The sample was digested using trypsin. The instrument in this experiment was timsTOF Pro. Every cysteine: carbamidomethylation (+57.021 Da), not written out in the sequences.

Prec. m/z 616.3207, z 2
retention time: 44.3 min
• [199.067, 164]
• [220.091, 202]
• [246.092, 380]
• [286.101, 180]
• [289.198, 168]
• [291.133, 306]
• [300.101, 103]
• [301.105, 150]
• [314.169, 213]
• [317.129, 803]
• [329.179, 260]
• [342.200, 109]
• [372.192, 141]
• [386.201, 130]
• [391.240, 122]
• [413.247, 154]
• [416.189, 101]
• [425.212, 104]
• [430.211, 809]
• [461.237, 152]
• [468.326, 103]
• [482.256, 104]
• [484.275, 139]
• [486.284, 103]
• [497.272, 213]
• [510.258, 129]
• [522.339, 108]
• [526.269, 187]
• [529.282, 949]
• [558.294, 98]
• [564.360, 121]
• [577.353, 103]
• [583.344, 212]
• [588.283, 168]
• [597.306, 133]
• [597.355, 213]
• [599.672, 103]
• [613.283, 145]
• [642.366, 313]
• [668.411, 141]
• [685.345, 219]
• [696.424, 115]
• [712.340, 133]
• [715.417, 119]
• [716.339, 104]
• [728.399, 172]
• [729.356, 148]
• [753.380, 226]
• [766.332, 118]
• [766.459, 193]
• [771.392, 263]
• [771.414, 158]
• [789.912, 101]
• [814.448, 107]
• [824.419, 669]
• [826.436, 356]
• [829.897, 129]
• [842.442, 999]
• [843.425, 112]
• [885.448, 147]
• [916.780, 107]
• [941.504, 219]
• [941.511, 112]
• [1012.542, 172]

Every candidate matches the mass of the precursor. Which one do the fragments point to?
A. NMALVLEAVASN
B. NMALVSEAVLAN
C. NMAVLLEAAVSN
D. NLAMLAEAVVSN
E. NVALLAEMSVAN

The answer is A, NMALVLEAVASN.

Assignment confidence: 0.99
Peak identities: y2+ +SN = 220.09, y3+ +A = 291.13, y5+ +AV = 461.24, b2+ +NM = 246.09, b3+ +A = 317.13, b4+ +L = 430.21, b5+ +V = 529.28, b6+ +L = 642.37, b7+ +E = 771.41, b8+ +A = 842.44, b9+ +V = 941.51, b10+ +A = 1012.54, y4-H2O+ = 372.19, y7-H2O+ = 685.35, b3-NH3+ = 300.10, b8-H2O+ = 824.42, a8+ = 814.45, int LEA = 314.17